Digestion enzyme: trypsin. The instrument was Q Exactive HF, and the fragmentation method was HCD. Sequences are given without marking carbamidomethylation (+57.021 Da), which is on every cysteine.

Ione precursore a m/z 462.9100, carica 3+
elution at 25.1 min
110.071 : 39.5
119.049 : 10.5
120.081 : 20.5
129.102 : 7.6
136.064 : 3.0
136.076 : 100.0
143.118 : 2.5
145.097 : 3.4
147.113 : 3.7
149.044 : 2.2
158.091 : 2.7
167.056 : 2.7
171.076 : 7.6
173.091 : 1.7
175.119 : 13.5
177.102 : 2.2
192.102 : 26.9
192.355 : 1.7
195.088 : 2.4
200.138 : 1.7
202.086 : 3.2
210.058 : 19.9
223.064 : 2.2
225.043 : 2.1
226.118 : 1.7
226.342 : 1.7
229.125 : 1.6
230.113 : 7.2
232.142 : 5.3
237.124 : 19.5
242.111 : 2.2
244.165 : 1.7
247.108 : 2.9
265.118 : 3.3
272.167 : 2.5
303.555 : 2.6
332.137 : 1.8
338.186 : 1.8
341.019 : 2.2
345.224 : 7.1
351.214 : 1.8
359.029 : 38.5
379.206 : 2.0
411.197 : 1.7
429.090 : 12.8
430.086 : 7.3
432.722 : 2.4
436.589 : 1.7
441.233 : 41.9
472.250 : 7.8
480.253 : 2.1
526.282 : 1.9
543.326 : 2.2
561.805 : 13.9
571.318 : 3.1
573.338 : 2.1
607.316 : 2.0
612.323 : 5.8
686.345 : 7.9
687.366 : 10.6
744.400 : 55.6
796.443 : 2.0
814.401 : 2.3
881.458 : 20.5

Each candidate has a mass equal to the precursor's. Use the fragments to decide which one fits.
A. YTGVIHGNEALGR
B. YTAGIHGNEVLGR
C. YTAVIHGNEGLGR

It is B, YTAGIHGNEVLGR. Count of matched b and y ions: 6 for A, 11 for B and 7 for C.

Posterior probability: 99%
Fragment matches:
175.119 y1+ +R
232.142 y2+ +G
345.224 y3+ +L
573.338 y5+ +EV
744.400 y7+ +GN
881.458 y8+ +H
441.233 y8++
526.282 y10++ +GI
561.805 y11++ +A
612.323 y12++ +T
265.118 b2+ +YT
158.091 y1-NH3+
432.722 y8-NH3++
247.108 b2-H2O+
237.124 a2+
145.097 int(TA-CO)
173.091 int(TA)
195.088 int(HG)
230.113 int(TAG)
379.206 int(AGIH)
110.071 immonium H
136.076 immonium Y